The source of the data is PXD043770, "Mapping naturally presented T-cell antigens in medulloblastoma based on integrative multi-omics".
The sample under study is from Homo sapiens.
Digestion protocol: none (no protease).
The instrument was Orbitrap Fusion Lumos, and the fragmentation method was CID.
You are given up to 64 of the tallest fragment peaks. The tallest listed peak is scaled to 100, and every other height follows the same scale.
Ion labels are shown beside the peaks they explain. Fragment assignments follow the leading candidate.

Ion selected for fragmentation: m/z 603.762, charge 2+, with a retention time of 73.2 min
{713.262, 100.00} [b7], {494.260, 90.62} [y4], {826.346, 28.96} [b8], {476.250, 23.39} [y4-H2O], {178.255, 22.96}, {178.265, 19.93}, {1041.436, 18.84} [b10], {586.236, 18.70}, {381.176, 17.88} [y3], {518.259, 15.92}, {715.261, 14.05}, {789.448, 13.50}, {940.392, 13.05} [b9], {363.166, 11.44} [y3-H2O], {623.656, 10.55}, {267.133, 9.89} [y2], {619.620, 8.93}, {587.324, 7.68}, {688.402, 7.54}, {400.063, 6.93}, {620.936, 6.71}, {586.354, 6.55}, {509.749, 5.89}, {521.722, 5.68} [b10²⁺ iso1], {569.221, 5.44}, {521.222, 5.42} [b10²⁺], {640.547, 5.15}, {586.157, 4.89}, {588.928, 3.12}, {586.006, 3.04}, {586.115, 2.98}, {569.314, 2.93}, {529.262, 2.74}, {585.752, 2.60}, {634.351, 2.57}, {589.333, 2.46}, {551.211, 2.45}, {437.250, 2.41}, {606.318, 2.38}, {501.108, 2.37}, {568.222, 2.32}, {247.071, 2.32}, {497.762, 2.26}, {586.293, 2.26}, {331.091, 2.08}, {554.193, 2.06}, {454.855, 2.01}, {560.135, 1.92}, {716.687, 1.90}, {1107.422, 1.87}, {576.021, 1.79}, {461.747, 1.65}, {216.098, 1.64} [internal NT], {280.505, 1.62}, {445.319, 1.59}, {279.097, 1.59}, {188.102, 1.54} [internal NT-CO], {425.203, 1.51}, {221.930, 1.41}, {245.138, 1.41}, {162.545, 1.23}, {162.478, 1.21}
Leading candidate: NVSDGCHINTF
ID confidence: 0.65
Other candidates: something else 0.35
Neutral mass: 1205.509 Da